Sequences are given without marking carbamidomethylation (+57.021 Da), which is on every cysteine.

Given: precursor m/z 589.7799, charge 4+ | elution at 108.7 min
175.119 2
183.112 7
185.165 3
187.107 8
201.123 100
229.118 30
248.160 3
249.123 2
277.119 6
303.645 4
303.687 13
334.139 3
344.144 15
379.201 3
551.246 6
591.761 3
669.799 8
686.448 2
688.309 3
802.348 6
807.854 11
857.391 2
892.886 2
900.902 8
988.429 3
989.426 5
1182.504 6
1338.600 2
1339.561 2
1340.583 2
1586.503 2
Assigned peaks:
201.123 → a_2
229.118 → b_2
344.144 → b_3
807.854 → y_14++
900.902 → y_16++
187.107 → int(VS)
669.799 → y_12++
1182.504 → y_10
802.348 → y_7
277.119 → int(FE)
551.246 → y_5
988.429 → y_8
379.201 → y_3
248.160 → y_2
334.139 → int(FEG)
688.309 → y_6
591.761 → y_10++
1338.600 → y_12
249.123 → int(FE-CO)
857.391 → y_15++
Best hit: DIDLVSVFEGVGHWNHGDMTK (secure, 99%)
Mods: none
Elemental formula: C104H154N28O33S
Calculated monoisotopic mass: 2355.0954 Da
Error: -2.1 ppm
Share of listed intensity explained: 83%
Bond coverage: 13 of 20
From protein: Dihydroxy-acid dehydratase (ilvD, Q8DRT7)
Protein's organism: Streptococcus mutans
Residues whose order the peaks leave open: D1-I2, L4-V5, F8-E9, G10-V11, G12-H13, G17-D18, T20-K21

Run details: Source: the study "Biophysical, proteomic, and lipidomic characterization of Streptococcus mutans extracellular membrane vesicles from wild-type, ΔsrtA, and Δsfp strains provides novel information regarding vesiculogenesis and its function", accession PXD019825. The biological source of the sample is Streptococcus mutans serotype C. Conditions of this sample: material: cytoplasmic membrane; medium: Terleckyj defined medium; genotype: wild type. Proteins were digested with trypsin. MS instrument: Q Exactive HF.